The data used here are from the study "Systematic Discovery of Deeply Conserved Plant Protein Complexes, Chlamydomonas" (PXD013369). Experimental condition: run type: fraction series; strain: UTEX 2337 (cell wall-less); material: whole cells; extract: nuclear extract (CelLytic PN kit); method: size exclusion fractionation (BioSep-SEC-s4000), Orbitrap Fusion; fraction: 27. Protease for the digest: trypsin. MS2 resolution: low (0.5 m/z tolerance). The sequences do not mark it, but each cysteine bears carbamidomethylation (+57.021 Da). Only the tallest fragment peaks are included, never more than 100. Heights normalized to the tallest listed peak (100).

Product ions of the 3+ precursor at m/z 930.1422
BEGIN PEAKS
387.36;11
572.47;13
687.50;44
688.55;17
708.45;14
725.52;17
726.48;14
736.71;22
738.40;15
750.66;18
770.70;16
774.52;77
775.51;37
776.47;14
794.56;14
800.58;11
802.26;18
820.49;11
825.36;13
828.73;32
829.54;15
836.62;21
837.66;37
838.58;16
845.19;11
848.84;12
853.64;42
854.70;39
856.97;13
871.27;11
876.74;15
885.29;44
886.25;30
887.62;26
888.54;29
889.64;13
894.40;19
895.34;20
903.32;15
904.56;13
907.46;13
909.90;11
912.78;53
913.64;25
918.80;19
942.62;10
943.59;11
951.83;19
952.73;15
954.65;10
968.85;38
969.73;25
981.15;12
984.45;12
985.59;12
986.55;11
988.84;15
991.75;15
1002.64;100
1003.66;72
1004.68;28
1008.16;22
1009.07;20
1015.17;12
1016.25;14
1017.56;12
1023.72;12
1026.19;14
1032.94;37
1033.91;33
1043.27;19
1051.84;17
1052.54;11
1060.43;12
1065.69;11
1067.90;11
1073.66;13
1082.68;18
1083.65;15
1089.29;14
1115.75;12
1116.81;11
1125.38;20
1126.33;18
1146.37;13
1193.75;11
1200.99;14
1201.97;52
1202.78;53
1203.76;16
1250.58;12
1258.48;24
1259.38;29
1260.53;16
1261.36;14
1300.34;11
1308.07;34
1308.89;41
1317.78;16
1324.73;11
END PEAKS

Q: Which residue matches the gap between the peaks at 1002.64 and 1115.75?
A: Subtraction gives 113.11, which matches the residue mass of leucine or isoleucine (L/I) (113.08).

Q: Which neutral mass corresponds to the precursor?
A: 2787.405 Da. Working: subtract the proton mass 1.00728 from the m/z, then multiply by 3.

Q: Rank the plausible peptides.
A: {"IAAIENLGATQNQFDSIDLSDNAIVR": "confident"}

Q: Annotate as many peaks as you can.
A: 387.36 is y3; 572.47 is y5; 687.50 is y6; 774.52 is y7; 887.62 is y8; 1002.64 is y9; 1115.75 is y10; 1202.78 is y11; 1317.78 is y12; 968.85 is y17++; 1032.94 is y19++; 1089.29 is y20++; 1146.37 is y21++; 725.52 is b7; 853.64 is b9; 954.65 is b10; 1082.68 is b11; 1324.73 is b13; 736.71 is b14++; 837.66 is b16++; 951.83 is b18++; 1008.16 is b19++; 1051.84 is b20++; 1201.97 is b23++; 1308.07 is b25++; 708.45 is b7-NH3; 1065.69 is b11-NH3; 828.73 is b16-H2O++; 885.29 is b17-H2O++; 688.55 is y6 isotope; 775.51 is y7 isotope; 1003.66 is y9 isotope; 1083.65 is b11 isotope; 1116.81 is y10 isotope; 1203.76 is y11 isotope

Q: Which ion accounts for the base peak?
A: The annotation at m/z 1002.64 is y9, which stands for the last 9 residues (DLSDNAIVR), charge 1+.

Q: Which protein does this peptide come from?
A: U2A'/phosphoprotein 32 family A C-terminal domain-containing protein (CHLRE_16g679600v5, A0A2K3CV63), residues 45 to 70.